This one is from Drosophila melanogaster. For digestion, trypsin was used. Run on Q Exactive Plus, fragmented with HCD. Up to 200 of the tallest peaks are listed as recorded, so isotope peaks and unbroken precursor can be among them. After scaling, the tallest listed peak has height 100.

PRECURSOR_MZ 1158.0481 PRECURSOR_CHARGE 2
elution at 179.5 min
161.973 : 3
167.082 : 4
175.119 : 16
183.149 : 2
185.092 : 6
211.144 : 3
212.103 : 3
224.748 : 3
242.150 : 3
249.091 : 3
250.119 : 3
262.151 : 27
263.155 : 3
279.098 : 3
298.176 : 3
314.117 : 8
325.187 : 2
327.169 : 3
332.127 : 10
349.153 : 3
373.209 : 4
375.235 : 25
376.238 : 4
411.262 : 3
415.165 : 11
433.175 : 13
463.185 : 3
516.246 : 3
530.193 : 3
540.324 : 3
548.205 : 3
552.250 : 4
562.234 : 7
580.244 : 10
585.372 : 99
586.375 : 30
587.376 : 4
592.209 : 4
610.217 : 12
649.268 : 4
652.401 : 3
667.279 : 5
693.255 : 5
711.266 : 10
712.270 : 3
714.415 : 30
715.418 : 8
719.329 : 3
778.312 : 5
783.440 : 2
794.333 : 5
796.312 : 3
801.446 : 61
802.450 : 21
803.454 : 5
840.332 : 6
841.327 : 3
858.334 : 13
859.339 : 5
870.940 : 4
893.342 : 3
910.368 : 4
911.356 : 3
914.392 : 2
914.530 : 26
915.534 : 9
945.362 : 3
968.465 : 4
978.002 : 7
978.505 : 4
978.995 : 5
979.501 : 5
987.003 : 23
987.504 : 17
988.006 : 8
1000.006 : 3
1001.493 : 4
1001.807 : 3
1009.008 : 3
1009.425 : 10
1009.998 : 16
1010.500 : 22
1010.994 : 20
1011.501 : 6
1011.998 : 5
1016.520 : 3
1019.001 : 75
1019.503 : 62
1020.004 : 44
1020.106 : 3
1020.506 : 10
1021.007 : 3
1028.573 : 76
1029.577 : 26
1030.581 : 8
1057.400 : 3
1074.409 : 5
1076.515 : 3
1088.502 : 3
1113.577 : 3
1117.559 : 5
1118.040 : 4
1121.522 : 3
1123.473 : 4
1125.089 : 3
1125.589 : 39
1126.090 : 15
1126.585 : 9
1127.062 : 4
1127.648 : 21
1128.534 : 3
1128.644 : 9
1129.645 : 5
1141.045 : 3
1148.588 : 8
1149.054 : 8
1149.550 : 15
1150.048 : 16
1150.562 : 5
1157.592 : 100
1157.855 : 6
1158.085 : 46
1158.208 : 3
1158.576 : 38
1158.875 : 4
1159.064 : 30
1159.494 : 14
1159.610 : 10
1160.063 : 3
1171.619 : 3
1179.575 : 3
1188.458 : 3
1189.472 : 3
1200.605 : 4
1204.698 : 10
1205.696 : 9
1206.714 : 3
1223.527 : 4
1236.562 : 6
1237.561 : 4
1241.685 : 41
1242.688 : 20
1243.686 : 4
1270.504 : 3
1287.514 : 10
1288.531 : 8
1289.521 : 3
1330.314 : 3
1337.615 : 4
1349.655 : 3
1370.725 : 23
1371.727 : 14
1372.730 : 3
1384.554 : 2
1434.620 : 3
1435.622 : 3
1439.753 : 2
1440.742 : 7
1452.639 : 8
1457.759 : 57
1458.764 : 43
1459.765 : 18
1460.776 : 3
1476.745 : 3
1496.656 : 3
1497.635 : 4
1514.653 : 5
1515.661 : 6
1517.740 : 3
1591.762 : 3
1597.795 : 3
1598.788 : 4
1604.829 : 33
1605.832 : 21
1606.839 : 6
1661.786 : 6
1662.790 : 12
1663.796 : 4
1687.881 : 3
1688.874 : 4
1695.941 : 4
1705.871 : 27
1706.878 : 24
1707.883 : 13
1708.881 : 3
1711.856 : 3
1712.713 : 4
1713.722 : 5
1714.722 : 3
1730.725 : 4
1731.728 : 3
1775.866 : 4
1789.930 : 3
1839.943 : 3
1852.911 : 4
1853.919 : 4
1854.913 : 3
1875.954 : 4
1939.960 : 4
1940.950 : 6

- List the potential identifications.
  YDPSM[Oxidation]TFSENVNLSEPILSR
Reliability: 0.99

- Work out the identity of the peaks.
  {"167.08": "int(PS-H2O)", "175.12": "y1", "183.15": "int(PI-CO)", "185.09": "int(PS)", "211.14": "int(PI)", "249.09": "int(M[Oxidation]T)", "262.15": "y2", "263.16": "y2 13C", "279.10": "b2", "314.12": "int(PSM[Oxidation]-H2O)", "332.13": "int(PSM[Oxidation])", "375.24": "y3", "376.24": "y3 13C", "411.26": "int(PILS)", "433.18": "int(PSM[Oxidation]T)", "463.19": "b4", "580.24": "int(PSM[Oxidation]TF)", "585.37": "y5", "586.38": "y5 13C", "587.38": "y5 13C2", "592.21": "b5-H2O", "610.22": "b5", "667.28": "int(PSM[Oxidation]TFS)", "693.26": "b6-H2O", "711.27": "b6", "712.27": "b6 13C", "714.42": "y6", "715.42": "y6 13C", "783.44": "y7-H2O", "794.33": "b7-CH4SO", "801.45": "y7", "802.45": "y7 13C", "803.45": "y7 13C2", "840.33": "b7-H2O", "858.33": "b7", "859.34": "b7 13C", "914.53": "y8", "915.53": "y8 13C", "945.36": "b8", "987.00": "y18-CH4SO 2+", "987.50": "y18-CH4SO 2+ 13C", "988.01": "y18-CH4SO 2+ 13C2", "1010.00": "y18-H2O 2+", "1010.50": "y18-H2O 2+ 13C", "1010.99": "y18-H2O 2+ 13C2", "1011.50": "y18-H2O 2+ 13C3", "1019.00": "y18 2+", "1019.50": "y18 2+ 13C", "1020.00": "y18 2+ 13C2", "1020.51": "y18 2+ 13C3", "1028.57": "y9", "1029.58": "y9 13C", "1030.58": "y9 13C2", "1074.41": "b9", "1076.52": "y19 2+", "1127.65": "y10", "1128.64": "y10 13C", "1129.65": "y10 13C2", "1188.46": "b10", "1189.47": "b10 13C", "1223.53": "b11-CH4SO", "1241.69": "y11", "1242.69": "y11 13C", "1243.69": "y11 13C2", "1270.50": "b11-NH3", "1287.51": "b11", "1370.73": "y12", "1371.73": "y12 13C", "1372.73": "y12 13C2", "1439.75": "y13-H2O", "1440.74": "y13-NH3", "1457.76": "y13", "1458.76": "y13 13C", "1459.77": "y13 13C2", "1460.78": "y13 13C3", "1514.65": "b13", "1515.66": "b13 13C", "1604.83": "y14", "1605.83": "y14 13C", "1606.84": "y14 13C2", "1705.87": "y15", "1706.88": "y15 13C", "1707.88": "y15 13C2", "1708.88": "y15 13C3", "1712.71": "b15-H2O", "1713.72": "b15-H2O 13C", "1714.72": "b15-H2O 13C2", "1730.73": "b15", "1731.73": "b15 13C", "1852.91": "y16", "1853.92": "y16 13C", "1854.91": "y16 13C2", "1875.95": "y17-CH4SO", "1939.96": "y17", "1940.95": "y17 13C"}

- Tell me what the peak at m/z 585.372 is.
  The ion observed at m/z 585.372 is y5. It represents the last 5 residues (PILSR), charge 1+.